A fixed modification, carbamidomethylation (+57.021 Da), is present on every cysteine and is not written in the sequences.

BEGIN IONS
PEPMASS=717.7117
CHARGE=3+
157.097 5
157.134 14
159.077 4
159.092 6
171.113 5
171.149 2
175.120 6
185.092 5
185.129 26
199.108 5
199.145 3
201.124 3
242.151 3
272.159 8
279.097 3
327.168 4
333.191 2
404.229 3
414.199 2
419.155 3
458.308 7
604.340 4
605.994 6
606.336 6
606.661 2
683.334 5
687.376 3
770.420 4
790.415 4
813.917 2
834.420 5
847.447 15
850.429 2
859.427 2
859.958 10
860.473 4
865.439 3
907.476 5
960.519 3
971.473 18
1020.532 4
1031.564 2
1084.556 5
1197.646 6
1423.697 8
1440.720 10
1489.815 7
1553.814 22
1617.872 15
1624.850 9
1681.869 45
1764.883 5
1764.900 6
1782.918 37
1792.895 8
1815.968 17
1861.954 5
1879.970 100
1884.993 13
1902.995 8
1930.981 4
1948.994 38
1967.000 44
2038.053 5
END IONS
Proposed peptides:
- LASPTGALQDILHM[Oxidation]NDVLAR [secure]
Mods: oxidation on M14; Theoretical neutral mass: 2150.1154 Da; Mass error: -1.0 ppm; Intensity explained: 81%; Bonds covered: 16 of 19; Observed mass: 2150.113 Da
Identified fragments: 157.10 (internal SP-CO), 157.13 (a2), 159.08 (internal AS), 171.11 (internal PT-CO), 175.12 (y1), 185.09 (internal SP), 185.13 (b2), 199.11 (internal PT), 242.15 (internal LQ), 272.16 (b3), 327.17 (internal PTGA), 458.31 (y4), 687.38 (y6), 770.42 (y7-CH4SO), 834.42 (y7), 907.48 (y8-CH4SO), 971.47 (y8), 1084.56 (y9), 1197.65 (y10), 1423.70 (y12-NH3), 1440.72 (y12), 1489.82 (y13-CH4SO), 1553.81 (y13), 1617.87 (y15-CH4SO), 1624.85 (y14), 1681.87 (y15), 1764.90 (y16-H2O), 1782.92 (y16), 1792.90 (b17), 1815.97 (y17-CH4SO), 1861.95 (y17-H2O), 1879.97 (y17), 1903.00 (y18-CH4SO), 1948.99 (y18-H2O), 1967.00 (y18), 2038.05 (y19)

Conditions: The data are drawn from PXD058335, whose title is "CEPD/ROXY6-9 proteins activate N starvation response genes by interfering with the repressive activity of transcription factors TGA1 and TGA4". The biological material was derived from Arabidopsis thaliana. enzyme=trypsin. MS used: Q Exactive HF. Multiply charged fragments may be listed at their singly charged m/z, since the data were charge-deconvoluted.